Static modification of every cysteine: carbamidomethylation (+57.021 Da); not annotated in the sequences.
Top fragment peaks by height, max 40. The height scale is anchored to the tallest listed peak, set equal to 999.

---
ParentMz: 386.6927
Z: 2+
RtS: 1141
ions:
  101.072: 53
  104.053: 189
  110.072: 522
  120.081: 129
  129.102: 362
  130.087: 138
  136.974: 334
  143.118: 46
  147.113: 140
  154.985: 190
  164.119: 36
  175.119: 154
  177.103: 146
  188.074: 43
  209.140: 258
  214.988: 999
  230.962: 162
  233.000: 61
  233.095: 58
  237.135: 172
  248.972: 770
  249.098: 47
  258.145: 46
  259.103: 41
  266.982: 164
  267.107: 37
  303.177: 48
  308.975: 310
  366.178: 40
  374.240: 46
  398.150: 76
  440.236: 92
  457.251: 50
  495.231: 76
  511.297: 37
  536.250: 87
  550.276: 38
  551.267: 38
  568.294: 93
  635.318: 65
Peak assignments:
m/z 147.113: y1
m/z 536.250: y5
m/z 635.318: y6
m/z 237.135: b2
m/z 495.231: b5
m/z 129.102: y1-18
m/z 130.087: y1-17
m/z 209.140: a2
m/z 259.103: internal-GSN
m/z 104.053: imm(M)
m/z 110.072: imm(H)
Candidate sequences:
* HVGSNMK (high, 98%)
Calculated mass: 771.3698 Da; Backbone bonds with an ion: 4 of 6; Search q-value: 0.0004; Protein match: Prolow-density lipoprotein receptor-related protein 1 (LRP1, Q07954); Location: 2448-2454; Organism: Homo sapiens; Precursor neutral mass: 771.371 Da; Order taken from the database: G3-N5

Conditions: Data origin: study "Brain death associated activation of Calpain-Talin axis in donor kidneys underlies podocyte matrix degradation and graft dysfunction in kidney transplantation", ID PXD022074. Material from Homo sapiens was analysed. The study asks whether proteolytic degradation of podocyte cytoskeletal proteins in kidneys donated after brain death relates to post-transplant graft dysfunction. Pooled donor kidney biopsies from suboptimal and good outcome groups were separated by SDS-PAGE, and gel lanes were cut into slices for protein topography and migration analysis (PROTOMAP). Each pool was run in two aliquot lanes. Sample conditions: run type: fraction series; material: kidney cortex biopsy, pooled; fraction: gel slice 01. Peptides were produced with trypsin as the protease. The instrument used was Q Exactive HF.